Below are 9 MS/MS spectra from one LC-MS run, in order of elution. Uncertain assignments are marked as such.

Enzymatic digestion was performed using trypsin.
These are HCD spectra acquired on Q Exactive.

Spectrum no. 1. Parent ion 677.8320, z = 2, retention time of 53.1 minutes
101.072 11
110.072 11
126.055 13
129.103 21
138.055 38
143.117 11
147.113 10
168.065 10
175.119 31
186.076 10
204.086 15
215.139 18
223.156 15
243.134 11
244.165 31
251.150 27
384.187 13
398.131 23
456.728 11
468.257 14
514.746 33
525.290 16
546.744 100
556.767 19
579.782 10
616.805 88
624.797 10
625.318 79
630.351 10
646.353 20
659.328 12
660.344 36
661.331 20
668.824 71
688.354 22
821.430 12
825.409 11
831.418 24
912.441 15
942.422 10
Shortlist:
* ELAESHYGVH[Carbamidomethyl]R (prob. 0.70)
Labelled peaks: 668.82 [parent-H2O(2+)]; 175.12 [y_1]; 688.35 [y_5]; 556.77 [y_9(2+)]; 215.14 [a_2]; 525.29 [y_4]; 912.44 [y_7]; 825.41 [y_6]; 243.13 [b_2]; 456.73 [y_7(2+)]; 110.07 [immonium H]

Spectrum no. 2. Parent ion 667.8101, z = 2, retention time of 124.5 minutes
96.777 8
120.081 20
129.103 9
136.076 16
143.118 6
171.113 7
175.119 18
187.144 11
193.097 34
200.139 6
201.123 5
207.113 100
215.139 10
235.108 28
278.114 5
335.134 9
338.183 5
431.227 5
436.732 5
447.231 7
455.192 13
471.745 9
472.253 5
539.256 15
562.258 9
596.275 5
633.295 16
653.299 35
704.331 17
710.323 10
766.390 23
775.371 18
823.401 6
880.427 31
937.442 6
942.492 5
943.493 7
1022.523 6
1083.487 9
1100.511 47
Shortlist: not identified

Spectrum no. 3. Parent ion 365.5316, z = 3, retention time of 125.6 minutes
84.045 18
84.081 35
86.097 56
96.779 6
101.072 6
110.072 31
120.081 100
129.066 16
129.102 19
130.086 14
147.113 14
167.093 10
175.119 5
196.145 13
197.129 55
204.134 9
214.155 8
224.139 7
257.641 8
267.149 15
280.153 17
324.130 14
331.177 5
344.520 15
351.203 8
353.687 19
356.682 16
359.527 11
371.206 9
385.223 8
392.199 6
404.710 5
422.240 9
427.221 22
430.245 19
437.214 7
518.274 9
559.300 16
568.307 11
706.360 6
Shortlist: unknown

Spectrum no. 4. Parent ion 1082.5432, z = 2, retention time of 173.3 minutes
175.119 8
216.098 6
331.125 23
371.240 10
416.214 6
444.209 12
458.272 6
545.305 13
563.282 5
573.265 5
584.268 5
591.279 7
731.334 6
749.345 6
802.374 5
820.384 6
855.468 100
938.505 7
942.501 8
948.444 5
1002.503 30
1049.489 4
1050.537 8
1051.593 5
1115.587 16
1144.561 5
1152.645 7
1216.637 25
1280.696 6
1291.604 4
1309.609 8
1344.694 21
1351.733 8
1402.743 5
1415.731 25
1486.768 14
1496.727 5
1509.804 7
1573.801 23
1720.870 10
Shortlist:
* SEEIFAAAQTLM[Oxidation]PGGVSSPVR at M+1 (prob. 0.99)
Calculated monoisotopic mass: 2162.0678 Da
Intensity explained: 63%
Backbone bonds with an ion: 11 of 20
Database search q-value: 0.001
Labelled peaks: 855.47 [y_9]; 1002.50 [y_10]; 1415.73 [y_14]; 1216.64 [y_12]; 1344.69 [y_13]; 1115.59 [y_11]; 1486.77 [y_15]; 545.31 [y_5]; 371.24 [y_3]; 175.12 [y_1]; 1351.73 [y_14-CH4SO]; 938.51 [y_10-CH4SO]; 1152.65 [y_12-CH4SO]; 458.27 [y_4]; 1280.70 [y_13-CH4SO]; 1144.56 [b_11-NH3]; 1051.59 [y_11-CH4SO]

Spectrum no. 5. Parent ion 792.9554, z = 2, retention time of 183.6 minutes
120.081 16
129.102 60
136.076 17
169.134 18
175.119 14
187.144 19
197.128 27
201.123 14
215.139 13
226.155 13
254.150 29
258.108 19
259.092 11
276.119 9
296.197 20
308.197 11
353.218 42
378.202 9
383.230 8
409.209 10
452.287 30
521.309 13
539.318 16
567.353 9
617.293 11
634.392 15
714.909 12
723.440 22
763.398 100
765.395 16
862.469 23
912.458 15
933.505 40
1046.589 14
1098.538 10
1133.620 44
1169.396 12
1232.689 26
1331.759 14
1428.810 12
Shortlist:
* [Carbamidomethyl]-VPVVSIAVPGSVFEK (prob. 0.85)
Calculated monoisotopic mass: 1583.8923 Da
Intensity explained: 78%
Backbone bonds with an ion: 8 of 14
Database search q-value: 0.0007
Labelled peaks: 763.40 [y_7]; 129.10 [a_1]; 1133.62 [y_11]; 353.22 [b_3]; 933.51 [y_9]; 452.29 [b_4]; 254.15 [b_2]; 197.13 [PV internal]; 1232.69 [y_12]; 862.47 [y_8]; 723.44 [b_7]; 296.20 [PVV internal]; 169.13 [PV-CO internal]; 539.32 [b_5]; 120.08 [immonium F]; 634.39 [b_6-H2O]; 201.12 [SI internal]; 1331.76 [y_13]; 1046.59 [y_10]; 226.16 [a_2]; 521.31 [b_5-H2O]; 1428.81 [y_14]; 714.91 [y_14(2+)]; 617.29 [PGSVFE internal]; 567.35 [PVVSIA internal]; 383.23 [PVVS internal]

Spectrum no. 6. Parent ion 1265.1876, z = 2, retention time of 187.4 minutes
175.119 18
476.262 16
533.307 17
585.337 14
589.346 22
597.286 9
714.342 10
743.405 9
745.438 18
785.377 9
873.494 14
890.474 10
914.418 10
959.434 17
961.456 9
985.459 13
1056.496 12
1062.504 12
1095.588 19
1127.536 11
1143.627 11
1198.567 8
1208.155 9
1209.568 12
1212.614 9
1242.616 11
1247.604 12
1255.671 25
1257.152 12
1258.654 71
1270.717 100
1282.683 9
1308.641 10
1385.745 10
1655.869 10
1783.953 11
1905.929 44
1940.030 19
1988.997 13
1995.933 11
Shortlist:
* LPQHLGVQGNVDPGLLFGTPEAIR at M+1 (prob. 0.99)
Calculated monoisotopic mass: 2527.3547 Da
Intensity explained: 56%
Backbone bonds with an ion: 11 of 23
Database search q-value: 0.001
Labelled peaks: 1270.72 [y_12]; 1258.65 [b_12]; 1255.67 [parent-H2O(2+)]; 589.35 [b_5]; 1940.03 [y_19]; 1095.59 [y_21(2+)]; 745.44 [b_7]; 175.12 [y_1]; 476.26 [b_4]; 585.34 [y_5]; 873.49 [b_8]; 1143.63 [b_11]; 1385.75 [y_13]; 890.47 [y_8]; 1655.87 [y_16]; 743.41 [y_7]

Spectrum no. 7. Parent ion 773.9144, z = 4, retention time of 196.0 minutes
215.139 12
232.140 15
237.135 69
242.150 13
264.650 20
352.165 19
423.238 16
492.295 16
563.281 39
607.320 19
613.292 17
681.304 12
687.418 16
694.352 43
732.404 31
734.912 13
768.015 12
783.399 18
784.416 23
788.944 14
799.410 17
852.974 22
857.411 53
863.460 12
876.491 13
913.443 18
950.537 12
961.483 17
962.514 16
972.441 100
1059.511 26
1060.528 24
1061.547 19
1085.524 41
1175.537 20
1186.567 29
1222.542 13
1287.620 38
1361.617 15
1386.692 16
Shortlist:
* HVPPPVGDPTKPLQLQVTTLDYSDFLGR at M+2 (prob. 0.99)
Calculated monoisotopic mass: 3089.6186 Da
Intensity explained: 63%
Backbone bonds with an ion: 15 of 27
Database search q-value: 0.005
Labelled peaks: 972.44 [y_8]; 237.14 [b_2]; 857.41 [y_7]; 694.35 [y_6]; 1085.52 [y_9]; 563.28 [PPPVGD internal]; 1287.62 [y_11]; 732.40 [b_14(2+)]; 1186.57 [y_10]; 852.97 [b_16(2+)]; 264.65 [b_5(2+)]; 607.32 [y_5]; 799.41 [b_8]; 492.30 [y_4]; 1386.69 [y_12]; 232.14 [y_2]; 788.94 [b_15(2+)]; 242.15 [LQ internal]; 215.14 [TL internal]

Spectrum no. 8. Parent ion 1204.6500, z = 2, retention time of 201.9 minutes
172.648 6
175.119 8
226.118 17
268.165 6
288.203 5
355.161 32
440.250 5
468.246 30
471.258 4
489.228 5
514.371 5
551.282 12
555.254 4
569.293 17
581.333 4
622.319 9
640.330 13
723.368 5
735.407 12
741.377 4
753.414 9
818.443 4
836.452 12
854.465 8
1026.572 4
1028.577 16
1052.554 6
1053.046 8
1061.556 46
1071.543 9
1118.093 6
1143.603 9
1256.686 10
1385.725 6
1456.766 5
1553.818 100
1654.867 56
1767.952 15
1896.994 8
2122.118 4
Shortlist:
* ATLPQEITPADLDAEKAELLLR at M+1 (prob. 0.90)
Calculated monoisotopic mass: 2406.3006 Da
Intensity explained: 49%
Backbone bonds with an ion: 9 of 21
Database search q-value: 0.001
Labelled peaks: 1061.56 [y_19(2+)]; 355.16 [PQE internal]; 468.25 [LPQE internal]; 569.29 [PQEIT internal]; 1767.95 [y_16]; 640.33 [b_6]; 836.45 [b_8-H2O]; 735.41 [b_7-H2O]; 622.32 [b_6-H2O]; 753.41 [b_7]; 1053.05 [y_19-NH3(2+)]; 854.47 [b_8]; 175.12 [y_1]; 1896.99 [y_17]; 1118.09 [y_20(2+)]; 268.17 [b_3-H2O]; 1052.55 [y_19-H2O(2+)]; 288.20 [y_2]; 440.25 [TLPQ internal]; 514.37 [y_4]; 2122.12 [y_19]

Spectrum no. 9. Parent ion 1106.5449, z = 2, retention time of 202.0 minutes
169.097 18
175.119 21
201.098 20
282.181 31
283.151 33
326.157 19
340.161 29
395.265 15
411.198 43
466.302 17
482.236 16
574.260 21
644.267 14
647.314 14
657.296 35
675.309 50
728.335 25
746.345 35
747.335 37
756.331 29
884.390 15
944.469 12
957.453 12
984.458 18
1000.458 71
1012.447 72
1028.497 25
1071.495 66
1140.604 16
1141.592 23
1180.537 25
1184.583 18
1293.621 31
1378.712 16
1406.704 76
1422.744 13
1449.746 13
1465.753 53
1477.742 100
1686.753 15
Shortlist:
* DLFDQQPALIAPGGNAYT[Formyl]HR (prob. 0.30)
Labelled peaks: 1406.70 [b_14-NH3]; 1000.46 [y_9]; 1071.50 [y_10]; 1465.75 [y_14]; 675.31 [y_5]; 747.34 [b_6]; 282.18 [PAL internal]; 1028.50 [b_9]; 1141.59 [b_10]; 175.12 [y_1]; 1184.58 [y_11]; 466.30 [PALIA internal]; 395.27 [PALI internal]